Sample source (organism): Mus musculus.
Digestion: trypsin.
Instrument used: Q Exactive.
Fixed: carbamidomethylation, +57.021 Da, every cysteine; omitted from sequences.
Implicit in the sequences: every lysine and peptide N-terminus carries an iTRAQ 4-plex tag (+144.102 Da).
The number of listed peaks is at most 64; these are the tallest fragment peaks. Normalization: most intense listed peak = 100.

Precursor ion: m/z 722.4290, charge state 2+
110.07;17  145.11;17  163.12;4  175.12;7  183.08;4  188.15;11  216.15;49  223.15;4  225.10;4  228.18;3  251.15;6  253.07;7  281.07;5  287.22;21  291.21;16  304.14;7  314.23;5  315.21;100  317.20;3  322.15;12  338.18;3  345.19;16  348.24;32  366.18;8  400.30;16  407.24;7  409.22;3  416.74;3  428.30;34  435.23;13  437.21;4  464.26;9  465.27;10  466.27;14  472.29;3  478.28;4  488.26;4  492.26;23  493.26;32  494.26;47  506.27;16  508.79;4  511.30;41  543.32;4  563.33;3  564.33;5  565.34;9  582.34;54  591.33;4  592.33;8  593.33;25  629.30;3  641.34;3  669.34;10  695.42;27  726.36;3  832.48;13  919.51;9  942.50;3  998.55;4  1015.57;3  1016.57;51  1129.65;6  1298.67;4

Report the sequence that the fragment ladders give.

A precursor at m/z 722.4290 with charge 2+ means a neutral mass of 1442.843 Da.

Take water plus a proton (19.018) as the start and read the y series from the C-terminus:
y1 291.21: +272.19 = K(+144.10)
y2 348.24: +57.03 = G
y3 511.30: +163.06 = Y
y4 582.34: +71.04 = A
y5 695.42: +113.08 = L/I
y6 832.48: +137.06 = H
y7 919.51: +87.03 = S
y8 1016.57: +97.06 = P
y9 1129.65: +113.08 = L/I
MH+ exceeds the last y ion by 314.20, corresponding to a gap that could be A + V, or G + L/I, after taking off the terminal +144.10

b series (read from the N-terminus; start 1.007, a proton):
b1 216.15: +215.14 = A with the terminal +144.10
b2 315.21: +99.06 = V
b3 428.30: +113.09 = L/I

Result: AVIPSHLAYGK, 1442.849 Da (calculated). The steps do not tell L from I, so the letters chosen there are not shown by the ladders.

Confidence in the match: very high, 99%
Peaks accounted for: 110.07 [immonium H], 145.11 [cleaved tag], 188.15 [a1], 216.15 [b1], 223.15 [internal HL-CO], 225.10 [internal SH], 251.15 [internal HL], 287.22 [a2], 291.21 [y1], 304.14 [internal PSH-H2O], 315.21 [b2], 322.15 [internal PSH], 338.18 [internal SHL], 348.24 [y2], 400.30 [a3], 409.22 [internal SHLA], 416.74 [y6(2+)], 428.30 [b3], 435.23 [internal IPSH], 506.27 [internal PSHLA], 508.79 [y8(2+)], 511.30 [y3], 582.34 [y4], 669.34 [internal PSHLAY], 695.42 [y5], 832.48 [y6], 919.51 [y7], 998.55 [y8-H2O], 1016.57 [y8], 1129.65 [y9]